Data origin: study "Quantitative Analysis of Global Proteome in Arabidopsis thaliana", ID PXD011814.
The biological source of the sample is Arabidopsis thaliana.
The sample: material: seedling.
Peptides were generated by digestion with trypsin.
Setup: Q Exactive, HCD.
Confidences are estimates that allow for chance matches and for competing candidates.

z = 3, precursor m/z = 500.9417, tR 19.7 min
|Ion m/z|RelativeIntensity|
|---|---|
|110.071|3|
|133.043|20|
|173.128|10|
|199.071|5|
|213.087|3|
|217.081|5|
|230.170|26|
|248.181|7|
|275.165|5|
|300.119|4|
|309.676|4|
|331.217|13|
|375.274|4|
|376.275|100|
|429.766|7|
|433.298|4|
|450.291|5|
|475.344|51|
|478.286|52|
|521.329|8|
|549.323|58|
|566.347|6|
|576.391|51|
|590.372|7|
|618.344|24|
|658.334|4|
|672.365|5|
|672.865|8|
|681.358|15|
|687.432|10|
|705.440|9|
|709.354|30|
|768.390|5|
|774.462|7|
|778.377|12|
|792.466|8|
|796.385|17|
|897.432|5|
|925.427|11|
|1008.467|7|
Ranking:
  [TMT6plex]-TFAC[Carbamidomethyl]SETVK[TMT6plex] 0.99
PTMs: a TMT 6/10/11-plex tag on the N-terminus, carbamidomethylation on C4 and a TMT 6/10/11-plex tag on K9; Formula: C60[13C]8H111N13[15N]2O20S; Monoisotopic mass: 1499.8060 Da; Matched intensity: 82%; Backbone bonds with an ion: 8 of 8; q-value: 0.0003; Observed mass: 1499.803 Da; Order not fixed by the main ion series: none
Peaks accounted for:
133.043 immonium C(cam)
199.071 int. SE-H2O
217.081 int. SE
230.170 intact tag
331.217 b1
376.275 y1
450.291 a2
475.344 y2
478.286 b2
521.329 a3
549.323 b3
576.391 y3
681.358 a4
705.440 y4
709.354 b4
768.390 a5
774.462 y5-H2O
778.377 b5-H2O
792.466 y5
796.385 b5
897.432 a6
925.427 b6
1008.467 b7-H2O